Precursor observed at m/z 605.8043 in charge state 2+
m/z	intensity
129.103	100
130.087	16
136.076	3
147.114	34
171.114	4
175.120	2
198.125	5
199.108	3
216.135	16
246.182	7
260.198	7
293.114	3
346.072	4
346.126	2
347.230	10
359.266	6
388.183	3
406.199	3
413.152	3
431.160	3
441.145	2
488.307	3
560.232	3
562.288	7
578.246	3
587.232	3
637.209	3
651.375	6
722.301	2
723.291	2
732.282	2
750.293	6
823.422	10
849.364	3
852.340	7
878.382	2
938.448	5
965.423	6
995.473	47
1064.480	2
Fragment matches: [(129.103, "y1-H2O"), (130.087, "y1-NH3"), (136.076, "imm Y"), (147.114, "y1"), (198.125, "b2-H2O"), (199.108, "b2-NH3"), (216.135, "b2"), (246.182, "y2"), (293.114, "internal YE"), (359.266, "y3"), (388.183, "b4"), (406.199, "internal YEL"), (488.307, "y4"), (560.232, "b6"), (562.288, "y10++"), (651.375, "y5"), (723.291, "b7"), (823.422, "y7"), (852.340, "b8"), (938.448, "y8"), (965.423, "b9"), (995.473, "y9")]
Best match: SKGDGDYELVK - confident
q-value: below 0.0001
Measured neutral mass: 1209.594 Da
Stretches of unproven order: G5-D6

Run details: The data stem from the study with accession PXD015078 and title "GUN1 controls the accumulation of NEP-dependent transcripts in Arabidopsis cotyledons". The sample was sourced from Arabidopsis thaliana. Recorded for this sample: strain: Col-0; genotype: wild type; material: seedlings (cotyledons); treatment: lincomycin; time: 6 days after sowing; extract: soluble protein fraction. Protease: trypsin. Data acquired on Q Exactive.